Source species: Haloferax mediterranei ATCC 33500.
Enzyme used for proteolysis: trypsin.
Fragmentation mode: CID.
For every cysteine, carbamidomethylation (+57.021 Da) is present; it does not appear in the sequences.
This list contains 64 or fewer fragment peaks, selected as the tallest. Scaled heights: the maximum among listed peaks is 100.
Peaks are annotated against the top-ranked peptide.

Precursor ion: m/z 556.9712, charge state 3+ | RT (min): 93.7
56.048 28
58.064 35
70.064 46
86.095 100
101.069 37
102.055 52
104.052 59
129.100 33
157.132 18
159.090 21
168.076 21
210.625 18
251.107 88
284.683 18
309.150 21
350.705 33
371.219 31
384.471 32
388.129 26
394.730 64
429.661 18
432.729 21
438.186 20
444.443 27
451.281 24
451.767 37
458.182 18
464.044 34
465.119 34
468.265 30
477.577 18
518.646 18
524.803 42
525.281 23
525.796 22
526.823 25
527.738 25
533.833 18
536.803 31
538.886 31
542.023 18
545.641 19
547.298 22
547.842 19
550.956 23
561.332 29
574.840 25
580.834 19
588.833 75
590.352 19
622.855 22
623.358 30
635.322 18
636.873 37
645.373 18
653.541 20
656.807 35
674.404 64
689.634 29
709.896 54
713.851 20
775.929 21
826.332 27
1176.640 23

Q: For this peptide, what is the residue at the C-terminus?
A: Threonine, written T.

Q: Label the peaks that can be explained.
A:
y2+: 251.11
b5+: 561.33
b6+: 674.40
b7++: 394.73
b8++: 451.28
b9++: 524.80
b10+: 1176.64
b10++: 588.83
b11++: 645.37
b12++: 709.90
y1-H2O+: 102.06
b11-NH3++: 636.87
parent-H2O+++: 550.96
immonium P: 70.06
immonium L/I: 86.10
immonium M: 104.05

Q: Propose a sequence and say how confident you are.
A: RHGPLLNLFQIEMT [very high]

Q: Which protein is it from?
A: ABC transporter substrate-binding protein (HFX_1687, I3R583), residues 346 to 359.

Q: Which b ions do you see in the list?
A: b5, b6, b7, b8, b9, b10, b11 and b12.

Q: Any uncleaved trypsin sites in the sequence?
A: Missed cleavage count: 1; located after R1.

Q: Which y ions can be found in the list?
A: y2.